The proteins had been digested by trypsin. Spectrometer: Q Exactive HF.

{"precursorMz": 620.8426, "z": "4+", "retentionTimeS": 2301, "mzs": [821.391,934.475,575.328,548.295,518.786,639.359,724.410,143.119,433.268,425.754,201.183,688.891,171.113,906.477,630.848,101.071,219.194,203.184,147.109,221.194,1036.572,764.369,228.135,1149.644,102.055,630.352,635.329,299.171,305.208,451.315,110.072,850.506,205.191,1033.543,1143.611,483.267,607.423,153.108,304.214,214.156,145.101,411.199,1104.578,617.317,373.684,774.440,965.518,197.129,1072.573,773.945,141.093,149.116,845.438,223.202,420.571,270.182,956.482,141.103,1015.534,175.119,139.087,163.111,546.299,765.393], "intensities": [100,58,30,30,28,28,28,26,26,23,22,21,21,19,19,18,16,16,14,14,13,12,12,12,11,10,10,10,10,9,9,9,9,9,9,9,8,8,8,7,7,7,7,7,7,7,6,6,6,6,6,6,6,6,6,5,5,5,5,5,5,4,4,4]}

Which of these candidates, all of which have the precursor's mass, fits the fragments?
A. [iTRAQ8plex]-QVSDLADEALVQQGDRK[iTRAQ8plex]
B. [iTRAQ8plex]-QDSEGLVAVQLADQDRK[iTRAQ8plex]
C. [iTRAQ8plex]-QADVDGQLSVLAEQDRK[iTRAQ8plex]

[iTRAQ8plex]-QDSEGLVAVQLADQDRK[iTRAQ8plex], listed as B.

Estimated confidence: almost certain, 99%
Fragment assignments: 451.315 y1 +K[iTRAQ8plex], 607.423 y2 +R, 304.214 y2++, 850.506 y4 +QD, 425.754 y4++, 965.518 y5 +D, 483.267 y5++, 1036.572 y6 +A, 518.786 y6++, 1149.644 y7 +L, 575.328 y7++, 639.359 y8++ +Q, 688.891 y9++ +V, 724.410 y10++ +A, 773.945 y11++ +V, 433.268 b1 +[iTRAQ8plex]-Q, 548.295 b2 +D, 635.329 b3 +S, 764.369 b4 +E, 821.391 b5 +G, 934.475 b6 +L, 1033.543 b7 +V, 1104.578 b8 +A, 1015.534 b16++, 630.352 y8-H2O++, 630.848 y8-NH3++, 617.317 b3-H2O, 906.477 a6, 143.119 int. GL-CO, 171.113 int. GL, 228.135 int. VQ, 270.182 int. GLV, 299.171 int. AVQ, 101.071 imm Q, 102.055 imm E, 774.440 y11++ 13C